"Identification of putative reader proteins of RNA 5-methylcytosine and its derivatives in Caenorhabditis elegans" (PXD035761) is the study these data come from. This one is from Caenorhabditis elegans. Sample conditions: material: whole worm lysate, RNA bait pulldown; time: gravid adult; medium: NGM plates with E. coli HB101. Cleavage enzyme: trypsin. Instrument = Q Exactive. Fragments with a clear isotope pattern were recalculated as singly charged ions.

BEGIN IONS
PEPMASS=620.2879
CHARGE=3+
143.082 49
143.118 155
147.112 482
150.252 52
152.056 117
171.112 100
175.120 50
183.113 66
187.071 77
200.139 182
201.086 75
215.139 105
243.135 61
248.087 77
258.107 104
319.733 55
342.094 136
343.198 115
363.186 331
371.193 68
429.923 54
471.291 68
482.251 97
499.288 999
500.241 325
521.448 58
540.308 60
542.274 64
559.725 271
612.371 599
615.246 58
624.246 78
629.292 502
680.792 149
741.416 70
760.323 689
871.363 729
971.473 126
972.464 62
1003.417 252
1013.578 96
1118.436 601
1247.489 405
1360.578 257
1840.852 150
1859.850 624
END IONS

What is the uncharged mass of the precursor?
First m/z − 1.00728, then × 3: 1857.842 Da.

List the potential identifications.
KAEGILEN[Deamidated]DQMEHSEK (secure)

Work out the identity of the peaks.
internal-GI-CO 143.118
y1 147.112
internal-GI 171.112
b2-NH3 183.113
internal-EG 187.071
b2 200.139
internal-AE 201.086
internal-LE-CO 215.139
internal-LE 243.135
internal-AEG 258.107
y3 363.186
internal-AEGI 371.193
a5 471.291
b5 499.288
y4 500.241
y9++ 559.725
b6 612.371
y10-H2O++ 615.246
y10++ 624.246
y5 629.292
y11++ 680.792
b7 741.416
y6 760.323
y7-NH3 871.363
b9 971.473
y8 1003.417
y9 1118.436
y10 1247.489
y11 1360.578